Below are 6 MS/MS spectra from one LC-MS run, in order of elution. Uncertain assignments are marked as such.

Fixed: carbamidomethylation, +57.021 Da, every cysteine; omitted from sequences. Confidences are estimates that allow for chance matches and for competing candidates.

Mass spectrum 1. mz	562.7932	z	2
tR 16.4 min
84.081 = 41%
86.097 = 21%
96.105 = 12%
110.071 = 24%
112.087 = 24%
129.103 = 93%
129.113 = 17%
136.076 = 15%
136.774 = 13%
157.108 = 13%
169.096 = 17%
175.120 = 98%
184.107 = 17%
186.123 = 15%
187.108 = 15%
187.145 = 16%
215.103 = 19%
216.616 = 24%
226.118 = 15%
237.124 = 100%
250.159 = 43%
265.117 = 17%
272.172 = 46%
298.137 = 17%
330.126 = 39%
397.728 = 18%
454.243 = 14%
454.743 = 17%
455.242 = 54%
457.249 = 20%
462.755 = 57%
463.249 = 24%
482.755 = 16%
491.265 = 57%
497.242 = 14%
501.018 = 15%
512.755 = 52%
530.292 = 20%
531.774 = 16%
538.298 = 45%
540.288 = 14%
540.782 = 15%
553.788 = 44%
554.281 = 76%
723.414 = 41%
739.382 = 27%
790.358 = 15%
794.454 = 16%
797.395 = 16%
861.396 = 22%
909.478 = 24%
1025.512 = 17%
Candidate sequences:
- VDDAGKYVTR via the M+1 peak	0.99
Monoisotopic mass: 1122.5669 Da
What each peak is: y1 = 175.12 | y4 = 538.30 | y6 = 723.41 | y7 = 794.45 | y7 2+ = 397.73 | y8 = 909.48 | y8 2+ = 455.24 | y9 2+ = 512.76 | b2 = 215.10 | b3 = 330.13 | y1-H2O = 157.11 | a2 = 187.11 | Imm-K-NH3 = 84.08 | Imm-R-NH3 = 112.09 | Imm-R = 129.11 | Imm-Y = 136.08

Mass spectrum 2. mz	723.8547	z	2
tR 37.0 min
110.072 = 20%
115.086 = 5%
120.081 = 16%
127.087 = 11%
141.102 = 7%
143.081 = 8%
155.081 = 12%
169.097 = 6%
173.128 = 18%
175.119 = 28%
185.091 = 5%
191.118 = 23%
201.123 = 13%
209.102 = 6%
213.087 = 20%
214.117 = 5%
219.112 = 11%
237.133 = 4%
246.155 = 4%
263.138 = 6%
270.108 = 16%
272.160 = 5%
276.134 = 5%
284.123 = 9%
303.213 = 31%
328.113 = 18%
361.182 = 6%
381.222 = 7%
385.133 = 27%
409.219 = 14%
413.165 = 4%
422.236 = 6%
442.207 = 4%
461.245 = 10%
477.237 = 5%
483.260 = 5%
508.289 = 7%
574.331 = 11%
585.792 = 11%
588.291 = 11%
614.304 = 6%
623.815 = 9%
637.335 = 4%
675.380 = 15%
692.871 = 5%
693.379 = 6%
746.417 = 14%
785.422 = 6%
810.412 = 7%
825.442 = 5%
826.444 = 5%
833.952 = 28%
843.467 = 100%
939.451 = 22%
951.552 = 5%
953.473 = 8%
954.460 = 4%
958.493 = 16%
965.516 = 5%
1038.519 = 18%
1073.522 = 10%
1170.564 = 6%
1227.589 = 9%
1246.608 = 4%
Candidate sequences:
- AFGPDDPATLNTAR via the M+1 peak	0.99
Monoisotopic mass: 1444.6947 Da
What each peak is: y1 = 175.12 | y2 = 246.16 | y4 = 461.25 | y5 = 574.33 | y6 = 675.38 | y7 = 746.42 | y8 = 843.47 | y8 2+ = 422.24 | y9 = 958.49 | y10 = 1073.52 | y11 = 1170.56 | y11 2+ = 585.79 | y12 = 1227.59 | y12 2+ = 614.30 | b2 = 219.11 | b3 = 276.13 | y8-H2O = 825.44 | y8-NH3 = 826.44 | a2 = 191.12 | internal GP-CO = 127.09 | internal PA-CO = 141.10 | internal GP = 155.08 | internal PA = 169.10 | internal PD-CO = 185.09 | internal PD = 213.09 | internal GPD = 270.11 | internal DPA = 284.12 | internal PDD = 328.11 | internal GPDD = 385.13 | Imm-F = 120.08

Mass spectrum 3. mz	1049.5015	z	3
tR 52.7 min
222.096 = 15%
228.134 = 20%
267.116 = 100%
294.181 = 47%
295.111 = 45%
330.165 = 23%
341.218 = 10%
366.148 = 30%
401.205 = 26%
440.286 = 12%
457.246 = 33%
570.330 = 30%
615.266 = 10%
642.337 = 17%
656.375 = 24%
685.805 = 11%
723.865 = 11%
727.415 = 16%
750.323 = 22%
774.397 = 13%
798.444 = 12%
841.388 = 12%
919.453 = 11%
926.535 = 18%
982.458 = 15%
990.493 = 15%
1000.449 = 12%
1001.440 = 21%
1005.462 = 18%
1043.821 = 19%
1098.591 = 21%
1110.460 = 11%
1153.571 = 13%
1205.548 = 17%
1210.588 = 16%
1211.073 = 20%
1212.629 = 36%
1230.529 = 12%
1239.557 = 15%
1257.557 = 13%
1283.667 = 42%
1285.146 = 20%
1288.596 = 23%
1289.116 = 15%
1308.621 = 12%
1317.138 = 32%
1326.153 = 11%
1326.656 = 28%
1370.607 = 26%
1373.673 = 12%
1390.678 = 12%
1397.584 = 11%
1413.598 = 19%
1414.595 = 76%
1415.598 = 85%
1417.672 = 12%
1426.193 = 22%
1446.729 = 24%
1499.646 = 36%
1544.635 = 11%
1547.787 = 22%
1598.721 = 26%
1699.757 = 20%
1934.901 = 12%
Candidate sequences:
- MYAESEENRFLEVTYANGDKEVLYFK via the M+1 peak	0.99
Monoisotopic mass: 3144.4750 Da
What each peak is: y2 = 294.18 | y3 = 457.25 | y4 = 570.33 | y6 = 798.44 | y7 = 926.54 | y9 = 1098.59 | y10 = 1212.63 | y11 = 1283.67 | y11 2+ = 642.34 | y12 = 1446.73 | y12 2+ = 723.87 | y13 = 1547.79 | y13 2+ = 774.40 | y22 2+ = 1326.15 | y23 2+ = 1390.68 | y24 2+ = 1426.19 | b2 = 295.11 | b3 = 366.15 | b9 = 1110.46 | b11 = 1370.61 | b11 2+ = 685.81 | b12 = 1499.65 | b12 2+ = 750.32 | b13 = 1598.72 | b14 = 1699.76 | b22 2+ = 1288.60 | y22-H2O 2+ = 1317.14 | b14-H2O 2+ = 841.39 | b21-NH3 2+ = 1230.53 | b24-H2O 2+ = 1417.67 | a2 = 267.12 | internal EVT = 330.17 | y22 2+ isotope = 1326.66

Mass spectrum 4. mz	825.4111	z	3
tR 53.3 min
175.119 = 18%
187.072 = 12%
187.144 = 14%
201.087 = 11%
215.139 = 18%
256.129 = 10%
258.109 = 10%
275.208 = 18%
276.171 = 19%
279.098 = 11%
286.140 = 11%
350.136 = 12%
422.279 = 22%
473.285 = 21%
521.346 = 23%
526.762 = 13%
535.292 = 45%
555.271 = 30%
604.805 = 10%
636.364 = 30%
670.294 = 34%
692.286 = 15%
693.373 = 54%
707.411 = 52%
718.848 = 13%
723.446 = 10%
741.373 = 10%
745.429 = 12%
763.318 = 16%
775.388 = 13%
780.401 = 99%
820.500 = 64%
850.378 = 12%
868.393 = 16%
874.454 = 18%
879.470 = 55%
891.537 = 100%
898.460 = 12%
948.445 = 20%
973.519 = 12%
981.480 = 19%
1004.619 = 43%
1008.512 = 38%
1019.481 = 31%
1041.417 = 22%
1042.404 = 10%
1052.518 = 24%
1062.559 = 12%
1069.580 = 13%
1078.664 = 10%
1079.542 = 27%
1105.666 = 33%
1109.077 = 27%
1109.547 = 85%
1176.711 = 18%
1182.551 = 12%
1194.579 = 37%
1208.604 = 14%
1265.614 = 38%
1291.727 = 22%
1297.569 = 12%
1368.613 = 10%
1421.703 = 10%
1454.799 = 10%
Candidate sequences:
- WRPDDPTLAGVADAEVSGYGGLAR via the M+1 peak	0.99
Monoisotopic mass: 2472.2034 Da
What each peak is: y1 = 175.12 | y5 = 473.29 | y7 = 693.37 | y8 = 780.40 | y9 = 879.47 | y10 = 1008.51 | y11 = 1079.54 | y12 = 1194.58 | y13 = 1265.61 | y15 = 1421.70 | b4 = 555.27 | b5 = 670.29 | b7 = 868.39 | b8 = 981.48 | b9 = 1052.52 | b9 2+ = 526.76 | b10 = 1109.55 | b11 = 1208.60 | b11 2+ = 604.81 | b7-H2O = 850.38 | internal AD = 187.07 | internal TL-CO = 187.14 | internal AE = 201.09 | internal TL = 215.14 | internal ADA = 258.11 | internal VAD = 286.14

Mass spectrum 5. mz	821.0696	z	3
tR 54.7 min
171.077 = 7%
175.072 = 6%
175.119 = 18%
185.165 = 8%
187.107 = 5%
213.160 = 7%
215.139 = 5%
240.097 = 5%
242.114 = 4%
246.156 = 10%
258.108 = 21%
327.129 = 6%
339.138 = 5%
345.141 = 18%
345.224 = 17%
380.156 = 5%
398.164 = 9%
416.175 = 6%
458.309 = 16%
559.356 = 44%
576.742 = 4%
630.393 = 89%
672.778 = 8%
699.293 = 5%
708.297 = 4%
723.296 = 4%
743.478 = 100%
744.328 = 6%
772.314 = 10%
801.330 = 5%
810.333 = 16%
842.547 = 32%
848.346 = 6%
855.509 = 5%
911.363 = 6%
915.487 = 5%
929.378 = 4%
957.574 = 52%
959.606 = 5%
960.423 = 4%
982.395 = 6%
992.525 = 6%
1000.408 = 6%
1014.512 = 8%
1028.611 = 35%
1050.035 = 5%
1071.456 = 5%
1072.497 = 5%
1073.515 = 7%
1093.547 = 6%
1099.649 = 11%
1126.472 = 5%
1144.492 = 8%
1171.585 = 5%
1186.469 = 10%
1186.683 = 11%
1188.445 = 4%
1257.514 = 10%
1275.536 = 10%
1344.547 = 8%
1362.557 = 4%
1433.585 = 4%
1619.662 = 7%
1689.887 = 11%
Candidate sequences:
- RASLALRHEPWSSADTAVLATR with an iron(III) ion in place of three protons (+52.911 Da); the site is not settled	0.40
What each peak is: y1 = 175.12 | y5 = 559.36 | y6 = 630.39 | y11 = 1144.49 | y11-H2O = 1126.47

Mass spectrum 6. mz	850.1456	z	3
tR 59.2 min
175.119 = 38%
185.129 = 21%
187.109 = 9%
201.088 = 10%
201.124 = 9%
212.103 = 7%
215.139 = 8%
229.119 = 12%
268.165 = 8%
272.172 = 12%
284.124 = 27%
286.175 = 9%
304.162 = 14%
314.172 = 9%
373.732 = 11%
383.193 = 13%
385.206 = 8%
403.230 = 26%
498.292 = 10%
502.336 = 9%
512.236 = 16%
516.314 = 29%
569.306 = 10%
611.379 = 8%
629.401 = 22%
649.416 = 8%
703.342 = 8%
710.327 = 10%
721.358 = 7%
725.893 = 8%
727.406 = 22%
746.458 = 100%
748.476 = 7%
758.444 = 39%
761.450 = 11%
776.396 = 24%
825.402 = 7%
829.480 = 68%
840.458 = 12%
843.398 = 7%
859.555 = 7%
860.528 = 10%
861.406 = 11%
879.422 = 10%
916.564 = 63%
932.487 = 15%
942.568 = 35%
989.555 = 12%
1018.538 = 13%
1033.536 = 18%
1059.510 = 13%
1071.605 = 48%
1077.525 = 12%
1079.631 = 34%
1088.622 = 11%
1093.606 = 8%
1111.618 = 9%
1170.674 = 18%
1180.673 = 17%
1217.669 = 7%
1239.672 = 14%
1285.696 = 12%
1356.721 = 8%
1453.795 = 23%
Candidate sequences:
- LAAELLLHSYQQTYGLPFTILR via the M+1 peak	0.90
Monoisotopic mass: 2546.3897 Da
What each peak is: y1 = 175.12 | y4 = 502.34 | y6 = 746.46 | y6 2+ = 373.73 | y7 = 859.56 | y8 = 916.56 | y9 = 1079.63 | y10 = 1180.67 | y21 2+ = 1217.67 | b2 = 185.13 | b4 = 385.21 | b5 = 498.29 | b6 = 611.38 | b10 = 1111.62 | b11 = 1239.67 | b10-H2O = 1093.61 | b13-H2O 2+ = 725.89 | internal GLP = 268.17 | internal AEL = 314.17

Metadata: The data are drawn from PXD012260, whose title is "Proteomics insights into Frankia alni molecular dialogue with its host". Sample from Frankia alni ACN14a. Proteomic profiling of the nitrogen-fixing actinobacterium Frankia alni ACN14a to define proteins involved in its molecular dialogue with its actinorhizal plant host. Proteolysis: trypsin. Instrument: Q Exactive.